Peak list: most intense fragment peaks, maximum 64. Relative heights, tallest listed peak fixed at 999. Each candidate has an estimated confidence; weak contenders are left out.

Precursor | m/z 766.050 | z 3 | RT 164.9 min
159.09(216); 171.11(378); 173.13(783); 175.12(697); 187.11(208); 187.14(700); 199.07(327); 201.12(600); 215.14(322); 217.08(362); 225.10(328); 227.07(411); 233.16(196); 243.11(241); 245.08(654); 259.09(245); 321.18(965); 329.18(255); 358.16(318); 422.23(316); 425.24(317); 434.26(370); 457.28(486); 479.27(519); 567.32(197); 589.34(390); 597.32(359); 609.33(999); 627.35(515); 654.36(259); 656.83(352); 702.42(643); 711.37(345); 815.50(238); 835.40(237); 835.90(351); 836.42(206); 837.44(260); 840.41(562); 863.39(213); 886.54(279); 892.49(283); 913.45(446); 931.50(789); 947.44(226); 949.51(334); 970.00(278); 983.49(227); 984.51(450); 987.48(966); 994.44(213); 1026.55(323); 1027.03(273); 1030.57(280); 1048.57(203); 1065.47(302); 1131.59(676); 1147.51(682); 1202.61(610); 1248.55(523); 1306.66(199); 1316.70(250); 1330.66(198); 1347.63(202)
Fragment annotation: 321.18 y3 +SSK | 434.26 y4 +I | 597.32 y5 +Y | 711.37 y6 +N | 840.41 y7 +E | 987.48 y8 +F | 1147.51 y9 +C[+57.0215] | 1248.55 y10 +T | 1347.63 y11 +V | 835.40 y14^2+ +PPQ | 913.45 y15^2+ +R | 970.00 y16^2+ +I | 1026.55 y17^2+ +L | 245.08 b2 +ED | 358.16 b3 +L | 627.35 b5 +IR | 949.51 b8 +PPQ | 1048.57 b9 +V | 227.07 b2-H2O | 609.33 b5-H2O | 931.50 b8-H2O | 1030.57 b9-H2O | 217.08 a2 | 173.13 VT-CO internal | 201.12 VT internal | 329.18 QVT internal | 479.27 RPPQ internal | 835.90 y14^2+ M+1
Hits:
  EDLIRPPQVTC[+57.0215]FENYISSK	99%
Chemical formula: C101H158N26O33S
Intensity explained: 53%
Bonds covered: 13 of 18
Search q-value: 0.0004
Order not shown by the fragments: E1-D2, P6-Q8, S17-K19

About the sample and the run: The sample originates from Phormidium sp. OSCR. Sample details: material: cell pellet; treatment: 13C-bicarbonate (2% 13C); setting: stirred photobioreactor, 16:8 h light:dark. Digestion protease: trypsin. Fragmentation by HCD; spectra measured on Q Exactive.